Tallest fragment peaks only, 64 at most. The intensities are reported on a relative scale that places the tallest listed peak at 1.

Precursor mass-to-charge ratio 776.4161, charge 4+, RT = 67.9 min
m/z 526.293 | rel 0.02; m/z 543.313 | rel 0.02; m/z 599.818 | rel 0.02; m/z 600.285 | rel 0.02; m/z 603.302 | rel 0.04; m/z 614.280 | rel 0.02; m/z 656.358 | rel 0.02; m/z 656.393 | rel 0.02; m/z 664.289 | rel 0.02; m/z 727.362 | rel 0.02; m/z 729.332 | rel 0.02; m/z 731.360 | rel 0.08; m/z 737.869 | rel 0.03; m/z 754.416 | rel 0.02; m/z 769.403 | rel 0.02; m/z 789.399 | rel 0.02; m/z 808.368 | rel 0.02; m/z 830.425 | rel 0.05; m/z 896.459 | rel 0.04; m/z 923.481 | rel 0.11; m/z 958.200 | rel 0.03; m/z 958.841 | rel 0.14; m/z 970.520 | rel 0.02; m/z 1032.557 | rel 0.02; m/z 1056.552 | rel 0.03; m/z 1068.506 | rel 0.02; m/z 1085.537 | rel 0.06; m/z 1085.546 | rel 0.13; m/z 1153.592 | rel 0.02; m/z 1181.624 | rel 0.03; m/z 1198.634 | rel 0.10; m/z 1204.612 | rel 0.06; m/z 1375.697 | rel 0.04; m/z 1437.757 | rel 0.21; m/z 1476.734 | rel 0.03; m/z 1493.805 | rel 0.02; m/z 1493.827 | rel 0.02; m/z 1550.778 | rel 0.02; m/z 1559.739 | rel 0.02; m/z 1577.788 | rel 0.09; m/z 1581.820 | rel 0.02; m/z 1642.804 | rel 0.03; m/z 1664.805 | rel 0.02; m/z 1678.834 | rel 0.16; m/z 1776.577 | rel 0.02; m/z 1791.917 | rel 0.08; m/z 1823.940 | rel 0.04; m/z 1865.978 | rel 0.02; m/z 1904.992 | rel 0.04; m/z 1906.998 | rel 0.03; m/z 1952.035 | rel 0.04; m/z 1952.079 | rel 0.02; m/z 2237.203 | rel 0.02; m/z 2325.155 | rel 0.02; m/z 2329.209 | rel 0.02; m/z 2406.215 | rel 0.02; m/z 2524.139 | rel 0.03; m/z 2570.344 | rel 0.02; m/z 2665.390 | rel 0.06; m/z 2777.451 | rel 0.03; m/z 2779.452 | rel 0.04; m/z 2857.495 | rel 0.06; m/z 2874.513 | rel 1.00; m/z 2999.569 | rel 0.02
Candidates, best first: {"KLDSVIENADIIITTTGNFNIVQGSHFR": "99%"}
PTMs: none | Molecular formula: C137H220N38O44 | Intensity explained: 31% | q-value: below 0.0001 | Protein match: Adenosylhomocysteinase (ahcY, A0A3M7TG64) | Organism: Chryseobacterium nematophagum | Precursor neutral mass: 3101.635 Da
Explained peaks:
ion	m/z
b5-NH3	526.293
b5	543.313
b11++	599.818
y5	603.302
b12++	656.358
b6	656.393
y6	731.360
b14-H2O++	754.416
y14++	789.399
y7	830.425
y16++	896.459
b9	970.520
b10-NH3	1068.506
b10	1085.546
b11	1198.634
y10	1204.612
y12	1375.697
y13	1476.734
y14	1577.788
y15	1678.834
y16	1791.917
y17	1904.992

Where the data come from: The origin of the sample is Chryseobacterium nematophagum. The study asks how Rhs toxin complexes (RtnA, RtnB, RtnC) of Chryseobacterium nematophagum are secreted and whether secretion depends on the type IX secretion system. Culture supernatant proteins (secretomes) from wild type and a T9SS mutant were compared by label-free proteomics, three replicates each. Conditions of this sample: material: culture supernatant (secreted proteins); time: overnight culture; extract: TCA precipitation. Proteolysis was carried out with trypsin. Mass spectrometer: timsTOF HT.